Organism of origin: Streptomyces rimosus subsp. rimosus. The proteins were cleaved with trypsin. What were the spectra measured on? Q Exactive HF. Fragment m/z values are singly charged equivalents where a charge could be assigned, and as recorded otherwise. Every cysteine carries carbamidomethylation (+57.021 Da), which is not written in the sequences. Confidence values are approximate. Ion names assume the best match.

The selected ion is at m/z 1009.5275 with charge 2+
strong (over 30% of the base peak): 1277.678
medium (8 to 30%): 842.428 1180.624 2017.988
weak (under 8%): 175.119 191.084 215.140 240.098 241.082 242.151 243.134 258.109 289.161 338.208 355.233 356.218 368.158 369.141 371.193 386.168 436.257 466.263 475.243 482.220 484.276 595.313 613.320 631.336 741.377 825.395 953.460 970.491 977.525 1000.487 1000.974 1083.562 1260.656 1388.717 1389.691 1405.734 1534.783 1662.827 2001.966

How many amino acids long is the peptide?
Length: 17 residues.

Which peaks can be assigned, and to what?
175.12 y1; 215.14 a2; 240.10 QE-H2O internal; 242.15 LQ internal; 243.13 b2; 258.11 QE internal; 289.16 y2; 338.21 b3-H2O; 355.23 LLQ internal; 356.22 b3; 368.16 QEQ-H2O internal; 371.19 LQE internal; 386.17 QEQ internal; 436.26 QPPI internal; 466.26 b4-H2O; 475.24 y3; 484.28 b4; 595.31 b5-H2O; 613.32 b5; 631.34 y5; 741.38 b6; 825.40 y7-NH3; 842.43 y7; 953.46 y8-NH3; 970.49 y8; 1083.56 y9; 1180.62 y10; 1260.66 y11-NH3; 1277.68 y11; 1388.72 y12-NH3; 1405.73 y12; 1534.78 y13; 1662.83 y14

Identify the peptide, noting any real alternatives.
ELLQEQPPIQPNGVWNR [firm, 99%]

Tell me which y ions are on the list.
y1, y2, y3, y5, y7, y8, y9, y10, y11, y12, y13 and y14.

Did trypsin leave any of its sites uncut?
None.